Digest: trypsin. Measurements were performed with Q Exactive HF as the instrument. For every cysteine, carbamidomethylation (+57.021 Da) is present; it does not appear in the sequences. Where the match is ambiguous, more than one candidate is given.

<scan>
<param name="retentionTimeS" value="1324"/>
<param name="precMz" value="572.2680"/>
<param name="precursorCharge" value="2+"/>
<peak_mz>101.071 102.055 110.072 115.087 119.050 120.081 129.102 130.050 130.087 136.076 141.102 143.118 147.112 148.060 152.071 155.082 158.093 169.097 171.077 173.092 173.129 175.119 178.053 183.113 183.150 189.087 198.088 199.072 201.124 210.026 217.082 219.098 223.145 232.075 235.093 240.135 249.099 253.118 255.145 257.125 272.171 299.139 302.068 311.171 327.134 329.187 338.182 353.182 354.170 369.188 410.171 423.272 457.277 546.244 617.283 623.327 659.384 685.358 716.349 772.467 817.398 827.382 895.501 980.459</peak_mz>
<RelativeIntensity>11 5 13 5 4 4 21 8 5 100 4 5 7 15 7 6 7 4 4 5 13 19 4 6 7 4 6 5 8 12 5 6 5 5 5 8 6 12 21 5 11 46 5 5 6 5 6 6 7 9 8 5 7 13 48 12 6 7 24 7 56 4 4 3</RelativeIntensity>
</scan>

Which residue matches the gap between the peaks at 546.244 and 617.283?
Difference 71.039, in line with alanine (A) (residue mass 71.037).

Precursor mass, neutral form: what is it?
1142.521 Da; that is (m/z − 1.00728) times 2.

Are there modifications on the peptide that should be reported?
No, there is none to report.

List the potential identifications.
YYTVACNPR
Certainty: 99%

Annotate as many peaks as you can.
136.076 imm(Y); 158.093 y1-NH3; 173.129 TV-CO internal; 175.119 y1; 183.113 TV-H2O internal; 201.124 TV internal; 232.075 AC internal; 255.145 y2-NH3; 272.171 y2; 299.139 a2; 327.134 b2; 369.188 y3-NH3; 410.171 b3-H2O; 546.244 y4; 617.283 y5; 716.349 y6; 817.398 y7; 980.459 y8